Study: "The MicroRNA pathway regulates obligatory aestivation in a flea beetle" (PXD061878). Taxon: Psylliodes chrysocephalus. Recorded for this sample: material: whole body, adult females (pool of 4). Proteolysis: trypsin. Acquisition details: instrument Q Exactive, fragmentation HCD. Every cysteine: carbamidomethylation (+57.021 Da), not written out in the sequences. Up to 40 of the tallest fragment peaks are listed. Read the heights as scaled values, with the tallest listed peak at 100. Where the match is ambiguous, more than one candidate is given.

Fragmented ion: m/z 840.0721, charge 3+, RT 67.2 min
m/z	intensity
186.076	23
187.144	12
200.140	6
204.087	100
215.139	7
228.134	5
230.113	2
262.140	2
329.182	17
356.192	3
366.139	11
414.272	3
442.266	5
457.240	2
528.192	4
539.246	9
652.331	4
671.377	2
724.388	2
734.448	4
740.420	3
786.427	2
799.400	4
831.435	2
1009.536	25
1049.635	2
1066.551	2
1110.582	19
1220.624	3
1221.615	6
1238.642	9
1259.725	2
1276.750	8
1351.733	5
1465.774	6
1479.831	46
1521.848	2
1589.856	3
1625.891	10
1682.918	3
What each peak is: HexNAc oxonium = 204.087, Y1 = 1479.831, HexNAc-H2O oxonium = 186.076, b(3) = 329.182, int. TI-CO = 187.144, HexHexNAc oxonium = 366.139, Y1+Fuc = 1625.891, Y0 = 1276.750, int. TI = 215.139, a(2) = 200.140, b(2) = 228.134, y(6) = 734.448, Hex2HexNAc oxonium = 528.192, Y1++ = 740.420, Y2 = 1682.918, b(7)-NH3 = 786.427, y(9) = 1049.635
Likeliest peptide: LN(HexNAc3Hex3Fuc1)TTIFLDLVK, probability 90%
Modifications: an N-glycan of composition HexNAc3Hex3Fuc1 on N2
Theoretical neutral mass: 2517.1983 Da
Mass error: -1.5 ppm
Matched intensity: 69%
Cleavages seen: 3 of 10
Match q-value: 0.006
Taxon: Psylliodes chrysocephalus
Neutral mass: 2517.194 Da